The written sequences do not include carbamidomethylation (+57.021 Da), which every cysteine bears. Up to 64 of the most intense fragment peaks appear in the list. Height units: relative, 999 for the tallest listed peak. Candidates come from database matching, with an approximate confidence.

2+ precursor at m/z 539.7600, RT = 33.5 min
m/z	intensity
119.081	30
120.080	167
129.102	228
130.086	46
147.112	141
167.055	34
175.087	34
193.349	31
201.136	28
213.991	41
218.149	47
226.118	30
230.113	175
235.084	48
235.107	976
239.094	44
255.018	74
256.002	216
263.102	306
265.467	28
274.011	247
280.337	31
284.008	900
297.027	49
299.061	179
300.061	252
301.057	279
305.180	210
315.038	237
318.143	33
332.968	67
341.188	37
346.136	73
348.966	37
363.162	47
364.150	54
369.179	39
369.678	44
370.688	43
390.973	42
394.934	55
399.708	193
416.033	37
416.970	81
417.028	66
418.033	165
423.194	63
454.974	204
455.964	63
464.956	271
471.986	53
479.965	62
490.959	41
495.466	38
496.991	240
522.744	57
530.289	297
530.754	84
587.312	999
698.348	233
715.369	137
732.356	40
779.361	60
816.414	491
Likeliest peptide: DFTQGPQSAK
Chance of being right: 99%
PTMs: none
Elemental formula: C46H71N13O17
Monoisotopic mass: 1077.5091 Da
Precursor mass error: -3.4 ppm
Intensity explained: 51%
Bonds covered: 7 of 9
Species: Homo sapiens
Ion assignments: imm. F (120.080); y1-H2O (129.102); y1-NH3 (130.086); y1 (147.112); y2 (218.149); int. PQ (226.118); int. TQ (230.113); a2 (235.107); b2 (263.102); y3 (305.180); b3-H2O (346.136); b3 (364.150); y8-H2O^2+ (399.708); y5 (530.289); parent-H2O^2+ (530.754); y6 (587.312); y7-NH3 (698.348); y7 (715.369); y8 (816.414)

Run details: The analysed material came from Homo sapiens. The spectra were recorded with HCD fragmentation.